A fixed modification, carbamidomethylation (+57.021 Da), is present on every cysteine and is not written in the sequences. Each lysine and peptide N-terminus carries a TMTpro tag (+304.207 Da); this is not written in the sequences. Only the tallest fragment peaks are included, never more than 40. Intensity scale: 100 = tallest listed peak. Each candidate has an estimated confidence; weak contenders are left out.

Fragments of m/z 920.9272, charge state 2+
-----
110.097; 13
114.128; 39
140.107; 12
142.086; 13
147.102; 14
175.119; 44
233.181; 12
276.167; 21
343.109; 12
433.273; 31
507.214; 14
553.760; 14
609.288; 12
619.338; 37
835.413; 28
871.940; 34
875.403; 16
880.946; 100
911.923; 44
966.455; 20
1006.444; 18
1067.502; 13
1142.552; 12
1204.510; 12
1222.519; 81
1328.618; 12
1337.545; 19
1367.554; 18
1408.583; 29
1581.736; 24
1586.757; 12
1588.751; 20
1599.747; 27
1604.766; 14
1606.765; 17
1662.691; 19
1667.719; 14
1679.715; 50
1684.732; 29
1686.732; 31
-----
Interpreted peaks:
175.12	y1 +R
276.17	y2 +T
875.40	y7
1006.44	y8 +M
1222.52	y10 +SE
1337.55	y11 +D
1408.58	y12 +A
433.27	b1 +Q
619.34	b3 +AD
835.41	b5 +SE
966.46	b6 +M
1067.50	b7 +T
1367.55	b9 +GY(ph)
1204.51	y10-H2O
871.94	p-H3PO4++
911.92	p-H2O++
343.11	internal Y(ph)V
Interpretation: QADSEMTGY(ph)VVTR 99%
Chemical formula: C68[13C]7H123N18[15N]2O29PS
Explained intensity: 48%
Protein: Mitogen-activated protein kinase 12 (MAPK12, P53778)
Location: 177-189
Protein's organism: Homo sapiens
Order taken from the database: S4-E5, G8-Y9

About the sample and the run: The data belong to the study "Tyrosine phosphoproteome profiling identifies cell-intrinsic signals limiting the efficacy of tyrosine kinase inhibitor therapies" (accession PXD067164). The sample analysed here came from Homo sapiens. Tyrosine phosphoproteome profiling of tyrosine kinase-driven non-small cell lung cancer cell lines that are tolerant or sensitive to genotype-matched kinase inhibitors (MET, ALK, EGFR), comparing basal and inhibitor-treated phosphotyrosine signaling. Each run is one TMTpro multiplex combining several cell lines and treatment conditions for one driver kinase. Sample conditions: material: cultured cancer cells; medium: RPMI-1640 with 10% FBS; extract: phosphotyrosine peptide immunoprecipitation then Fe-NTA enrichment. Proteins were digested with trypsin. Instrument = Orbitrap Exploris 480; fragmentation = HCD.